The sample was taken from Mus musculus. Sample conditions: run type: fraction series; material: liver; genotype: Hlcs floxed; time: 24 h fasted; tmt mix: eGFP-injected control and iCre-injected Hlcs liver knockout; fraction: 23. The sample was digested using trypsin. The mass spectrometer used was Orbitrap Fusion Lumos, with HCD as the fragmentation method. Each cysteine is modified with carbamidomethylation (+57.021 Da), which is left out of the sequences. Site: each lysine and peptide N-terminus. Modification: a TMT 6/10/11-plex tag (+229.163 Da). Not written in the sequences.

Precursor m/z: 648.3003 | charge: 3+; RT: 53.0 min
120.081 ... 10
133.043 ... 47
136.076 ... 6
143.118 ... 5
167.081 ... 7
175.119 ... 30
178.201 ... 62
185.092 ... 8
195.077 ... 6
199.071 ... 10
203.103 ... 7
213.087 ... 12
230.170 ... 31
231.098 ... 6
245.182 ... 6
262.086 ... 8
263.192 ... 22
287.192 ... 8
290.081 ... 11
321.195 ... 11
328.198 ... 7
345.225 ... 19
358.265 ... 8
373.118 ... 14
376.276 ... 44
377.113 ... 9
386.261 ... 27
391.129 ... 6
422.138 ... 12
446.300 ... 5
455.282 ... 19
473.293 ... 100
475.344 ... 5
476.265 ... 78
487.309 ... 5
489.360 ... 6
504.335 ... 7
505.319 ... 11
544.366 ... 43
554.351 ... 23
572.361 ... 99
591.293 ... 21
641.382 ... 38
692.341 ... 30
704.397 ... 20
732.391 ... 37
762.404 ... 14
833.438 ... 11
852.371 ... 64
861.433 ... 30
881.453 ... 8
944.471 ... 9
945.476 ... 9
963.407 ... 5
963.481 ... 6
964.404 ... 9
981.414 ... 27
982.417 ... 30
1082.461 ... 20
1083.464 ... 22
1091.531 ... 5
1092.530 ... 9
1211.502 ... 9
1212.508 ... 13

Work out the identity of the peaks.
473.293 b3, 572.361 b4, 476.265 y4, 852.371 y7, 133.043 imm(C(cam)), 544.366 a4, 732.391 b5, 230.170 whole tag, 982.417 y8 M+1, 175.119 y1, 692.341 y6, 861.433 b6, 386.261 b2, 981.414 y8, 554.351 b4-H2O, 1083.464 y9 M+1, 591.293 y5, 1082.461 y9, 704.397 a5, 455.282 b3-H2O, 345.225 y3, 373.118 int. CET-H2O, 213.087 int. ET-H2O, 290.081 int. CE, 833.438 a6, 377.113 int. CTD, 945.476 b7-H2O M+1, 1211.502 y10, 944.471 b7-H2O, 358.265 a2, 287.192 b1, 262.086 int. CT, 203.103 int. ET-CO, 328.198 y3-NH3, 391.129 int. CET, 231.098 int. ET, 963.407 y8-H2O, 1091.531 b8

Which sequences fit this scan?
GVSVCETECTDMGLR
ID confidence: high

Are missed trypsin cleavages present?
There are none.

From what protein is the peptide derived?
Mitochondrial amidoxime reducing component 2 (Mtarc2, Q922Q1), residues 70 to 84.

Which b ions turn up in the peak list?
b1, b2, b3, b4, b5, b6 and b8.